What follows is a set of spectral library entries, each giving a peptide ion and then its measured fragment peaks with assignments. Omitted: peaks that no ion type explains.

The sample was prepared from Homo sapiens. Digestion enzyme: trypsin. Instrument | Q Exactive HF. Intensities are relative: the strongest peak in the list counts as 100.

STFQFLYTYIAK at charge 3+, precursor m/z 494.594
147.1121 57 y(1)
161.0916 23 a(2)
189.0867 26 b(2)
200.1400 15 y(2)-H2O
218.1497 100 y(2)
318.1460 41 b(3)-H2O
331.2292 37 y(3)
336.1561 13 b(3)
377.1805 8 internal TFQ
423.2032 15 internal FQF
428.1807 22 internal YTY
446.1999 17 b(4)-H2O
464.2087 25 b(4)
593.2829 9 b(5)-H2O
595.3526 60 y(5)
611.2871 17 b(5)
740.4055 12 y(6)-H2O
741.3796 9 y(6)-NH3
758.4166 44 y(6)
Confidence: near certain, 99%